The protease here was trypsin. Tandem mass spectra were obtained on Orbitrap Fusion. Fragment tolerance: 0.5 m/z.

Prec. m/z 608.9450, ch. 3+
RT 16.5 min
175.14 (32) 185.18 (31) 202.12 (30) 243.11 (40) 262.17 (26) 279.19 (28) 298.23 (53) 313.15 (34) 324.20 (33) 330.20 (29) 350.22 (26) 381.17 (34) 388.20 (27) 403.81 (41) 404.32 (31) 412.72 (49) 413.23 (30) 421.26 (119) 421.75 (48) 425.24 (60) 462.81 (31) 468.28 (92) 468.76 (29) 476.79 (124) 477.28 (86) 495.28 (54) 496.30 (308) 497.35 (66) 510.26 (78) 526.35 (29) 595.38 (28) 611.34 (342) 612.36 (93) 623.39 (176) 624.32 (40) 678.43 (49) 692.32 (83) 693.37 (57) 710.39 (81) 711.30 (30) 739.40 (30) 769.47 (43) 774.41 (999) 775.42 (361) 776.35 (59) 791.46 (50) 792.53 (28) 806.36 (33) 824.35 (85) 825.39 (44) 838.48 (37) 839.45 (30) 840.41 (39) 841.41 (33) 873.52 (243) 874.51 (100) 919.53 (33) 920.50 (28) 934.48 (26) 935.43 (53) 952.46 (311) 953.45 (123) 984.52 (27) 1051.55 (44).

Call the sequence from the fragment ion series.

The precursor at m/z 608.9450, charge 3+, has a neutral mass of 1823.813 Da.

y series, reading in from the C-terminus, initial value water plus a proton (19.018):
y1 175.14: +156.12 = R
y2 262.17: +87.03 = S
y3 425.24: +163.07 = Y
y4 496.30: +71.06 = A
y5 611.34: +115.04 = D
y6 774.41: +163.07 = Y
y7 873.52: +99.11 = V
Between the last y ion and the whole peptide (MH+): 951.30 = a gap, left open

b series (read from the N-terminus; start 1.007, a proton):
b 324.20: +323.19 = a gap that may be C(+57.02) + Y, or H + W (this step gives no order)
b 381.17: +56.97 = G
b 510.26: +129.09 = E
b 623.39: +113.13 = L/I
b 710.39: +87.00 = S
b 824.35: +113.96 = N
b 952.46: +128.11 = K/Q
b 1051.55: +99.09 = V

Sequence with mass gaps: [323.19 Da]GELSN(K/Q)VYDAYSR. L is written for L/I.

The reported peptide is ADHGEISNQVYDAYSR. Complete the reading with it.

The gap of 323.19 is ADH, calculated 323.123.
Its calculated mass is 1823.807 Da, and the precursor gives 1823.813.

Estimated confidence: confident, 99%
Assigned peaks: 175.14: y(1) | 262.17: y(2) | 324.20: b(3) | 381.17: b(4) | 412.72: b(8)²⁺ | 425.24: y(3) | 476.79: b(9)²⁺ | 496.30: y(4) | 497.35: y(4) 13C | 510.26: b(5) | 526.35: b(10)²⁺ | 595.38: a(6) | 611.34: y(5) | 612.36: y(5) 13C | 623.39: b(6) | 624.32: b(6) 13C | 710.39: b(7) | 711.30: b(7) 13C | 774.41: y(6) | 775.42: y(6) 13C | 806.36: b(8)-H2O | 824.35: b(8) | 825.39: b(8) 13C | 873.52: y(7) | 874.51: y(7) 13C | 934.48: b(9)-H2O | 935.43: b(9)-NH3 | 952.46: b(9) | 953.45: b(9) 13C | 984.52: y(8)-NH3 | 1051.55: b(10)